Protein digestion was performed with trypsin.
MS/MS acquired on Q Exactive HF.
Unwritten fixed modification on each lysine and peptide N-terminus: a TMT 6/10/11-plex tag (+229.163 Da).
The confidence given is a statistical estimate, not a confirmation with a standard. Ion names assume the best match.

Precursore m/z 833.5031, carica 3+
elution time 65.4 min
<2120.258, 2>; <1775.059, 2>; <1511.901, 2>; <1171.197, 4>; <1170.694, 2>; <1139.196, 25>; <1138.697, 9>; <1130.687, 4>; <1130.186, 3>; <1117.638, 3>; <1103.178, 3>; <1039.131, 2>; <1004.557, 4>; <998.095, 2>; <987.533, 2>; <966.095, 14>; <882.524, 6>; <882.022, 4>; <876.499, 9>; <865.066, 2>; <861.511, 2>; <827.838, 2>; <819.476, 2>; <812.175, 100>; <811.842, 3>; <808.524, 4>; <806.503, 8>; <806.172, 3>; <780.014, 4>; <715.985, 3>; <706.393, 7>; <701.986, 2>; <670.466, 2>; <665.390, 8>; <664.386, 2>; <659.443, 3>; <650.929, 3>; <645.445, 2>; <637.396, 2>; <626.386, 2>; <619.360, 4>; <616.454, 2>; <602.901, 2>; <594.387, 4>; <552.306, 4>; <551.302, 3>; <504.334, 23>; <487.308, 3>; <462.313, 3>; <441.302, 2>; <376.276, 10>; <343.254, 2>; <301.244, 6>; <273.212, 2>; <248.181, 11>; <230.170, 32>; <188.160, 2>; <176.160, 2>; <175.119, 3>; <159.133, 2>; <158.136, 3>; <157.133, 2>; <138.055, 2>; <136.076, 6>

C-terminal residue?
Lysine (K).

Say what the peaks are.
y1 +K = 376.276, y2 +Q = 504.334, y3 +D = 619.360, y4 +S = 706.393, y5 +L = 819.476, y6 +G = 876.499, y7 +Q = 1004.557, y8 +L = 1117.638, y12 = 1511.901, b14 2+ = 998.095, y2-NH3 = 487.308, y7-NH3 = 987.533, b2-CH4SO = 670.466, b7-NH3 2+ = 626.386, precursor-CH4SO 3+ = 812.175, precursor-NH3 3+ = 827.838, cleaved tag = 230.170

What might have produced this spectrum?
M[Oxidation]KPRPIAILQGLSDQK
Confidence: confident

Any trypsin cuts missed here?
It has none.

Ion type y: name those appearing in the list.
y1, y2, y3, y4, y5, y6, y7, y8 and y12.

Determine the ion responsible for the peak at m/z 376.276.
m/z 376.276 is labelled y1, which refers to the last residue (K), charge 1+.